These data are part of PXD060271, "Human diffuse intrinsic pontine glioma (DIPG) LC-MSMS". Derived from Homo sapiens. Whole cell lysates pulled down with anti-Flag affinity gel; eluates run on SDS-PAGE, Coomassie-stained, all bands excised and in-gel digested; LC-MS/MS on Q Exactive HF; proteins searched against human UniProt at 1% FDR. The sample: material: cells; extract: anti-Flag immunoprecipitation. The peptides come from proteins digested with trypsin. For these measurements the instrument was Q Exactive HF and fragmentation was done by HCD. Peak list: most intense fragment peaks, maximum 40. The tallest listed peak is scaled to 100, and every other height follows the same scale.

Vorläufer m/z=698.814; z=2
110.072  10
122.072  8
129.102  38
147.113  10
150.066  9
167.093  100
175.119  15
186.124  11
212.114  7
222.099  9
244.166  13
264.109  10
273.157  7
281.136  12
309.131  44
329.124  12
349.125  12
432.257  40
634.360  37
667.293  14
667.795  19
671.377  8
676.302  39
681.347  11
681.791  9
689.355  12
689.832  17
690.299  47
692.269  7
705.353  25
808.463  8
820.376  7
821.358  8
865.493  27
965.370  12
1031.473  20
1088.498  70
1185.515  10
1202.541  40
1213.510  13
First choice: H[+57.0215]NGPNDASDGTVR
Posterior probability: 0.75
Alternative assignments: [+57.0215]-HNGPNDASDGTVR 0.15
Localization is not certain.
Neutral mass: 1395.613 Da
Identified fragments (top candidate):
110.072,imm(H)
167.093,a1+
175.119,y1+
281.136,a2+
309.131,b2+
349.125,b3-NH3+
432.257,y4+
690.299,p-NH3++
692.269,b6+
705.353,y7+
820.376,y8+
965.370,b9+
1031.473,y10+
1088.498,y11+
1185.515,y12-NH3+
1202.541,y12+